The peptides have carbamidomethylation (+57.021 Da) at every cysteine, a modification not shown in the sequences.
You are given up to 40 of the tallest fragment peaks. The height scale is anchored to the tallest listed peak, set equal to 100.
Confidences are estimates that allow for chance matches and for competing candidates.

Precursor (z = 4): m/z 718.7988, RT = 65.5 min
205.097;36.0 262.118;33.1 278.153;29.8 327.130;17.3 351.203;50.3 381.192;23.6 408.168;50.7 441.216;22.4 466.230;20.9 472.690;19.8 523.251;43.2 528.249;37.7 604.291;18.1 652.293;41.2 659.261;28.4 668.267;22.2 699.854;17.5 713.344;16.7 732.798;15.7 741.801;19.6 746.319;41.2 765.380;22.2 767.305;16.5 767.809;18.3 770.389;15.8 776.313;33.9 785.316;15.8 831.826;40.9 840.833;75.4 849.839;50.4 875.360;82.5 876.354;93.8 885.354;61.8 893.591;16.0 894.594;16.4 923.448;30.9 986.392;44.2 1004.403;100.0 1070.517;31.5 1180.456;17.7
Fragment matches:
m/z 278.15: y2 +MK
m/z 441.22: y3 +Y
m/z 528.25: y4 +S
m/z 746.32: y5 +W(diox)
m/z 875.36: y6 +E
m/z 1004.40: y7 +E
m/z 668.27: b10++
m/z 741.80: b11++ +F
m/z 785.32: b12++ +S
m/z 849.84: b13++ +E
m/z 885.35: b14++ +A
m/z 986.39: y7-H2O
m/z 1180.46: b9-H2O
m/z 659.26: b10-H2O++
m/z 732.80: b11-H2O++
m/z 776.31: b12-H2O++
m/z 840.83: b13-H2O++
m/z 876.35: b14-H2O++
Top hit: EFDYHDYLDHFSEAVEEW(diox)SYMK
Confidence: 90%
Alternatives: n/a
PTMs: dioxidation on W18
Bonds covered: 11 of 21
Protein: NAD-reducing hydrogenase HoxS subunit beta (hoxH, P22320)
Location: 265-286

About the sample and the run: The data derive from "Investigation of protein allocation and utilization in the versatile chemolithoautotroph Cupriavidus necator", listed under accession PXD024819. The sample material stems from Cupriavidus necator H16. Protease used: trypsin. Fragmentation was carried out by HCD, with Q Exactive HF as the instrument.